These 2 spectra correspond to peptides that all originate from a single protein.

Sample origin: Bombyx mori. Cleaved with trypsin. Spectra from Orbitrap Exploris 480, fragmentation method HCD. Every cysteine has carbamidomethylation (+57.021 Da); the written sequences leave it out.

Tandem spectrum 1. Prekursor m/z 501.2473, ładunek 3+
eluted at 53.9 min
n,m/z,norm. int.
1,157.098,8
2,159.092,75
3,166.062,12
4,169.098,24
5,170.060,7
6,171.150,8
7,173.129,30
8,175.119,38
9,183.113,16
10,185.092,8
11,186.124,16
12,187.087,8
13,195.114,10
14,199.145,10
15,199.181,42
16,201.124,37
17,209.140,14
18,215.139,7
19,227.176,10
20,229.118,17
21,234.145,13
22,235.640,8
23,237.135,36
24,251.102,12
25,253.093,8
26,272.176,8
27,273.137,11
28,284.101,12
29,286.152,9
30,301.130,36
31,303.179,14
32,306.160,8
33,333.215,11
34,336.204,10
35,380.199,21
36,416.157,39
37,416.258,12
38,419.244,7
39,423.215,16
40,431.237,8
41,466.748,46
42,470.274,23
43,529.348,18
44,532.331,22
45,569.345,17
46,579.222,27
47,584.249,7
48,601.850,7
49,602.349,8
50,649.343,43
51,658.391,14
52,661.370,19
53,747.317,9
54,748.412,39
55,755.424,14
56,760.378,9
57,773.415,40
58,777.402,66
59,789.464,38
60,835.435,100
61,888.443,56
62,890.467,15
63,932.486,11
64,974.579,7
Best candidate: YHDYPAWVHVSK
Assignment confidence: 0.99
Assignments: {"159.092": "imm W", "234.145": "y2", "235.640": "y4 2+", "273.137": "a2", "301.130": "b2", "333.215": "y3", "336.204": "int VHV", "416.157": "b3", "423.215": "int WVH", "470.274": "y4", "569.345": "y5", "579.222": "b4", "747.317": "b6", "755.424": "y6"}
Probable second peptide in the scan: IDDELIQR, charge 2, m/z 501.27; its peaks: y1 175.119, b2 229.118, y2 303.179, y4 529.348, y5 658.391, y6 773.415, y7 888.443

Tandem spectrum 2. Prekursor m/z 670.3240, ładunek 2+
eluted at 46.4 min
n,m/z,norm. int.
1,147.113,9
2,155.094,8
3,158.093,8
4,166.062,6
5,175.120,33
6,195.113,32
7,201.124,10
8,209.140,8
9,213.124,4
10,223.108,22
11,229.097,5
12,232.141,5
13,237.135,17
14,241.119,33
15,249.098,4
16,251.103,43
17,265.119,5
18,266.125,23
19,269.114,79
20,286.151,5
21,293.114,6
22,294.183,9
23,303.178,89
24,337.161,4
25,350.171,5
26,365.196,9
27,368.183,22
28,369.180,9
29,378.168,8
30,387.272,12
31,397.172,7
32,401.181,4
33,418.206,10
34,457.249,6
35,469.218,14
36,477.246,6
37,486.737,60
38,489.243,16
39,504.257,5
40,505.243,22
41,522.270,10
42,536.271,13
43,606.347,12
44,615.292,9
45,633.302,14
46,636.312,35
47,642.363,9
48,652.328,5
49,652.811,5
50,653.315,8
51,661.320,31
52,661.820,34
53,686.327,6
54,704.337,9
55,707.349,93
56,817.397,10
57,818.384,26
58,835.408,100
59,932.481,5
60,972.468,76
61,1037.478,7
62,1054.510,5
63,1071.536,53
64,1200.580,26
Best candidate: (ac)-PEVHQAFADAGR
Assignment confidence: 0.99
Assignments: {"158.093": "y1-NH3", "175.120": "y1", "209.140": "int VH-CO", "232.141": "y2", "237.135": "int VH", "241.119": "a2", "251.103": "b2-H2O", "266.125": "int HQ", "269.114": "b2", "286.151": "y3-NH3", "303.178": "y3", "337.161": "int HQA", "350.171": "b3-H2O", "365.196": "int VHQ", "368.183": "b3", "401.181": "y4-NH3", "418.206": "y4", "477.246": "a4", "486.737": "y9 2+", "489.243": "y5", "505.243": "b4", "536.271": "y10 2+", "615.292": "b5-H2O", "633.302": "b5", "636.312": "y6", "661.320": "p-H2O 2+", "661.820": "p-H2O 2+ iso1", "686.327": "b6-H2O", "704.337": "b6", "707.349": "y7", "817.397": "y8-H2O", "818.384": "y8-NH3", "835.408": "y8", "972.468": "y9", "1037.478": "b9", "1054.510": "y10-NH3", "1071.536": "y10", "1200.580": "y11"}

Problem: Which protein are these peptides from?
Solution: Gelsolin-like domain-containing protein (A0A8R1WEF7).

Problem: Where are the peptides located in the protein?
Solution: PEVHQAFADAGR (2-13), YHDYPAWVHVSK (322-333).

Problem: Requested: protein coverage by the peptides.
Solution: Residue count: 24 covered of 351 total (7%).